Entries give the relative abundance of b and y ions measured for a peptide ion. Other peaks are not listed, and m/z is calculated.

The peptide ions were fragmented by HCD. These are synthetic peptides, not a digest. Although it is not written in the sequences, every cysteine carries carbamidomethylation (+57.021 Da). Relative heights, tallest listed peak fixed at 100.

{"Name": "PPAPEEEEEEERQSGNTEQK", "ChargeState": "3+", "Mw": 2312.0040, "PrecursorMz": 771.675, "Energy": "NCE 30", "moz": [147.113, 195.113, 266.150, 275.171, 588.784, 619.305, 653.305, 763.358, 955.406, 1019.927, 1024.438, 1059.957, 1083.957, 1108.483], "intensity": [41, 15, 35, 31, 23, 19, 37, 53, 24, 100, 91, 34, 28, 55], "ann": ["y1", "b2", "b3", "y2", "y10^2", "y5", "y11^2", "y7", "b17^2", "b18^2", "y17^2", "y18^2", "b19^2", "y19^2"]}

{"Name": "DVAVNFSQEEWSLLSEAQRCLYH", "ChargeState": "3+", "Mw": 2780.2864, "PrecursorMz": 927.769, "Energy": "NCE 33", "moz": [156.077, 215.103, 286.140, 319.140, 385.208, 432.224, 499.251, 582.267, 592.255, 638.809, 646.320, 695.351, 738.867, 748.356, 831.906, 876.414, 896.428, 947.452, 960.949, 1024.978, 1068.494, 1076.494, 1142.029, 1163.526, 1199.050, 1248.584, 1276.610, 1284.103, 1389.694, 1476.726], "intensity": [47, 79, 100, 21, 11, 4, 2, 2, 3, 2, 3, 2, 4, 4, 6, 3, 5, 6, 5, 3, 14, 4, 6, 11, 9, 1, 6, 1, 2, 2], "ann": ["y1", "b2", "b3", "y2", "b4", "y3", "b5", "y9^2", "y4", "y10^2", "b6", "y11^2", "y12^2", "y5", "y13^2", "y6", "y14^2", "y7", "y15^2", "y16^2", "y17^2", "y8", "y18^2", "y9", "y19^2", "y20^2", "y10", "y21^2", "y11", "y12"]}

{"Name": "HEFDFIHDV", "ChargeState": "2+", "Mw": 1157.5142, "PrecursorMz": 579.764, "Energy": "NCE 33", "moz": [118.086, 233.113, 267.109, 370.172, 414.177, 463.711, 483.256, 521.225, 529.204, 676.273, 745.352, 789.357, 892.420, 926.416, 1021.463], "intensity": [3, 7, 79, 100, 9, 23, 7, 39, 36, 72, 6, 86, 17, 1, 12], "ann": ["y1", "y2", "b2", "y3", "b3", "b7^2", "y4", "b8^2", "b4", "b5", "y6", "b6", "y7", "b7", "y8"]}

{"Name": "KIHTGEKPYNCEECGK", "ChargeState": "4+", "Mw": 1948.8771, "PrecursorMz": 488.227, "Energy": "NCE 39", "moz": [127.087, 147.113, 204.134, 364.165, 379.245, 446.256, 493.208, 527.788, 622.250, 666.357, 782.281, 896.324, 1156.440], "intensity": [10, 45, 79, 100, 18, 8, 64, 13, 43, 16, 45, 19, 21], "ann": ["b3^3", "y1", "y2", "y3", "b3", "b8^2", "y4", "b9^2", "y5", "b6", "y6", "y7", "y9"]}

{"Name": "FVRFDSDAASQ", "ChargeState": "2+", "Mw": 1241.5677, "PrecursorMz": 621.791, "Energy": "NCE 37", "moz": [147.076, 234.108, 247.144, 305.146, 403.245, 434.203, 469.722, 550.314, 665.341, 752.373, 867.400, 938.437, 1009.474, 1096.506], "intensity": [53, 43, 2, 2, 7, 4, 1, 2, 21, 4, 100, 44, 23, 5], "ann": ["y1", "y2", "b2", "y3", "b3", "b7^2", "b8^2", "b4", "b5", "b6", "b7", "b8", "b9", "b10"]}

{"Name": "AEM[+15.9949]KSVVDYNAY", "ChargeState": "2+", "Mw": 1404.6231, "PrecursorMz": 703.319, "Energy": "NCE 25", "moz": [182.081, 201.087, 253.118, 348.122, 367.161, 381.197, 438.710, 476.217, 520.242, 530.225, 563.249, 577.263, 603.279, 612.782, 645.251, 662.318, 667.800, 744.320, 761.386, 843.388, 876.413, 930.420, 1039.476, 1058.515, 1153.519, 1205.551, 1224.557], "intensity": [39, 15, 52, 14, 17, 1, 11, 9, 29, 7, 29, 89, 1, 100, 5, 25, 1, 4, 59, 1, 38, 1, 28, 3, 22, 3, 9], "ann": ["y1", "b2", "y2", "b3", "y3", "b7^2", "b8^2", "b4", "b9^2", "y4", "b5", "b10^2", "y10^2", "b11^2", "y5", "b6", "y11^2", "y6", "b7", "y7", "b8", "y8", "b9", "y9", "b10", "y10", "b11"]}

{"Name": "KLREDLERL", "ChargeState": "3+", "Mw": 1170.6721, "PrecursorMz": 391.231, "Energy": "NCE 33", "moz": [132.102, 288.203, 321.682, 417.246, 465.754, 522.296, 530.330, 642.357, 645.357, 774.399, 884.484], "intensity": [2, 5, 1, 16, 89, 100, 13, 1, 3, 8, 1], "ann": ["y1", "y2", "b5^2", "y3", "y7^2", "y8^2", "y4", "b5", "y5", "y6", "b7"]}